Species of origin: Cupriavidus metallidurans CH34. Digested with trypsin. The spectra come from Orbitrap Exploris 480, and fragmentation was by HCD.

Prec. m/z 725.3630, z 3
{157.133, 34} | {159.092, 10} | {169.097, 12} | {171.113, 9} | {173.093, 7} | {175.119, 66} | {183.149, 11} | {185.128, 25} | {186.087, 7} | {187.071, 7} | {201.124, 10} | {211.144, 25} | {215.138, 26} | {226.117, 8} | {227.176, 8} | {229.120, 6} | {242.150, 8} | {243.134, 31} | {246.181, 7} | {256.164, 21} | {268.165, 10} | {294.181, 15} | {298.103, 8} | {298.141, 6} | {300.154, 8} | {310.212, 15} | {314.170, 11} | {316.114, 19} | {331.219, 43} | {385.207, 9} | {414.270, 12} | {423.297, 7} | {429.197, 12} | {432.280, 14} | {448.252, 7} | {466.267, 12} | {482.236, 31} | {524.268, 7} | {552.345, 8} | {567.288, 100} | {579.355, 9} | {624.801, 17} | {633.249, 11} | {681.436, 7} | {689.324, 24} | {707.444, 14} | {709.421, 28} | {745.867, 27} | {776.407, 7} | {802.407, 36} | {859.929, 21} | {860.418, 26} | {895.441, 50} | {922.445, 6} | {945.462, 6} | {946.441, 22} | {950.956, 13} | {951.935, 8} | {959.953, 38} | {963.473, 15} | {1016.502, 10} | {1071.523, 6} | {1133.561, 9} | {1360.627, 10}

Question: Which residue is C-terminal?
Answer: Arginine, symbol R.

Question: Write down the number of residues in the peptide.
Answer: 20 residues.

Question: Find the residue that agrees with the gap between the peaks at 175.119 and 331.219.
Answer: The spacing comes out at 156.100. That corresponds to arginine (R), residue mass 156.101.

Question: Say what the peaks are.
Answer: 567.288 -> y10(2+) | 175.119 -> y1 | 895.441 -> y16(2+) | 331.219 -> y2 | 959.953 -> y17(2+) | 802.407 -> y14(2+) | 157.133 -> internal-AI-CO | 482.236 -> y8(2+) | 243.134 -> y4-H2O(2+) | 745.867 -> y13(2+) | 211.144 -> internal-LP | 185.128 -> internal-AI | 689.324 -> y12(2+) | 946.441 -> y8-NH3 | 859.929 -> y15(2+) | 256.164 -> b3 | 316.114 -> internal-EAD | 624.801 -> y11(2+) | 963.473 -> y8 | 950.956 -> y17-H2O(2+) | 169.097 -> internal-PA | 429.197 -> internal-IEAD | 183.149 -> internal-LP-CO | 633.249 -> internal-PAEYGD | 314.170 -> internal-AIE | 1016.502 -> y18(2+) | 201.124 -> internal-DL-CO | 268.165 -> internal-GLP | 1360.627 -> y12-NH3 | 1133.561 -> y10 | 385.207 -> b4 | 171.113 -> internal-GL | 227.176 -> internal-LI | 300.154 -> internal-ADL | 298.103 -> internal-EAD-H2O | 187.071 -> internal-AD | 298.141 -> internal-PAE | 229.120 -> internal-DL | 945.462 -> y8-H2O

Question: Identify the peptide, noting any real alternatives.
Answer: AAIEADLIEDGLPAEYGDRR (prob. 0.99)

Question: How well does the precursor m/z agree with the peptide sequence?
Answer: The m/z calculates to 725.3623, so the error is +0.9 ppm.

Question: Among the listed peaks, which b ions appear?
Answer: b3 and b4.